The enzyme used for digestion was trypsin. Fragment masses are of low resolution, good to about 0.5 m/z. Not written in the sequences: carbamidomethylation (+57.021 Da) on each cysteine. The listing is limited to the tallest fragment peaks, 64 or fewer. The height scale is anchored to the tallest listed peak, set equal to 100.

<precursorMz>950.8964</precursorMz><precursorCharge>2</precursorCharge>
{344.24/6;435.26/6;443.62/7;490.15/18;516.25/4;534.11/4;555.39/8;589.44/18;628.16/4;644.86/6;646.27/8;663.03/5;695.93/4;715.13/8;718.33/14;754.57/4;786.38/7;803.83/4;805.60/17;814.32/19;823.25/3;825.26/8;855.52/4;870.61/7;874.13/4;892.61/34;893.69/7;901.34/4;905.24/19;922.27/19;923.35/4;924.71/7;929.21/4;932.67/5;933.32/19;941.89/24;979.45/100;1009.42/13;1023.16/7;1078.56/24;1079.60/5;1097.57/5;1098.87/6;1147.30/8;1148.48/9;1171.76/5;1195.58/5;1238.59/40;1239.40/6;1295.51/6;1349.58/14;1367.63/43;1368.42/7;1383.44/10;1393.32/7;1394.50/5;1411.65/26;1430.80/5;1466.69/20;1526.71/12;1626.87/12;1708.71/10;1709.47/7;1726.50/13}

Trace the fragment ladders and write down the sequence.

With m/z 950.8964 and charge 2+, the precursor has a neutral mass of 1899.778 Da.

y series from the C-terminal end, starting value H2O + H+ (19.018):
y? 490.15: +471.13 = unidentified residues
y? 589.44: +99.29 = V
y? 718.33: +128.89 = E
y? 805.60: +87.27 = S
y? 892.61: +87.01 = S
y? 979.45: +86.84 = S
y? 1078.56: +99.11 = V
y? 1238.59: +160.03 = C(+57.02)
y? 1367.63: +129.04 = E
y? 1466.69: +99.06 = V
y? 1626.87: +160.18 = C(+57.02)
Intact peptide (MH+) less the final y ion: 273.92 = a gap that could be C(+57.02) + N, or H + H

b series from the N-terminal end, starting value H+ (1.007):
b? 435.26: +434.25 = unidentified residues
b? 534.11: +98.85 = V
b? 823.25: +289.14 = a gap that could be C(+57.02) + E
b? 922.27: +99.02 = V
b? 1009.42: +87.15 = S
b? 1411.65: +402.23 = unidentified residues
b? 1526.71: +115.06 = D
b? 1726.50: +199.79 = a gap that could be A + E, or L/I + S, or T + V
From the final b ion to the whole peptide (MH+ minus water): 156.27 = R

What the steps support is {273.92}CVECVSSSEVD{199.79}R; they leave the rest open.

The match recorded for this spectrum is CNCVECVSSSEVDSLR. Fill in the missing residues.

- C[Carbamidomethyl]N: calculated 274.074, observed 273.92
- SL: calculated 200.116, observed 199.79
Total: 1899.776 Da calculated, 1899.778 Da from the precursor.

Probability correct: 99%
Interpreted peaks: 435.26 [b3] | 490.15 [y4] | 516.25 [b4-H2O] | 534.11 [b4] | 589.44 [y5] | 646.27 [b5-NH3] | 718.33 [y6] | 805.60 [y7] | 814.32 [y14^2+] | 823.25 [b6] | 892.61 [y8] | 893.69 [y8 isotope] | 905.24 [b7-NH3] | 922.27 [b7] | 923.35 [b7 isotope] | 941.89 [prec-H2O^2+] | 979.45 [y9] | 1009.42 [b8] | 1078.56 [y10] | 1079.60 [y10 isotope] | 1238.59 [y11] | 1239.40 [y11 isotope] | 1295.51 [b11-NH3] | 1349.58 [y12-H2O] | 1367.63 [y12] | 1411.65 [b12] | 1466.69 [y13] | 1526.71 [b13] | 1626.87 [y14] | 1708.71 [b15-H2O] | 1726.50 [b15]